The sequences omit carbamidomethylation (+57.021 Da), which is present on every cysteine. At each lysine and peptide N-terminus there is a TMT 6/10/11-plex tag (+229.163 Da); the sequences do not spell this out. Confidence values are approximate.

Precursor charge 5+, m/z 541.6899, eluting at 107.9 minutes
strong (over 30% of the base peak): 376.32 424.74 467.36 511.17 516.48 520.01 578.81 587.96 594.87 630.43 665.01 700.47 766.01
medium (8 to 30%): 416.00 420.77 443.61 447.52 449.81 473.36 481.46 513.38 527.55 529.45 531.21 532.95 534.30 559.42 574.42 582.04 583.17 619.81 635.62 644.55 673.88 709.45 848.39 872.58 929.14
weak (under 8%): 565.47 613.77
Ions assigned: 376.32 -> y1+ +K, 447.52 -> y2+ +A, 534.30 -> y3+ +S, 848.39 -> y6+ +PGC, 424.74 -> y6++, 481.46 -> y7++ +L, 587.96 -> y9++ +VN, 644.55 -> y10++ +I, 559.42 -> b7++, 594.87 -> b8++ +A, 630.43 -> b9++ +A, 673.88 -> b10++ +S, 709.45 -> b11++ +A, 766.01 -> b12++ +I, 872.58 -> b14++ +VN, 929.14 -> b15++ +L, 665.01 -> b10-H2O++
Possible sequences:
1. HEMVVYEAASAIVNLPGCSAK (0.99)
Calculated monoisotopic mass: 2703.4130 Da
Share of listed intensity explained: 41%
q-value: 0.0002
From protein: Coatomer subunit gamma-1 (Copg1, Q9QZE5)
Location: 263-283
Protein's organism: Mus musculus
Measured neutral mass: 2703.413 Da

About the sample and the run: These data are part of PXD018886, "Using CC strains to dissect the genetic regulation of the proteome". Species: Mus musculus. Conditions of this sample: material: liver; strain: Collaborative Cross inbred strains (mixed); mixed: 10 Collaborative Cross mice of both sexes plus pooled reference channel. The protease used was trypsin. Spectra from Orbitrap Fusion Lumos, fragmentation method CID. Fragment m/z values are accurate only to about 0.5.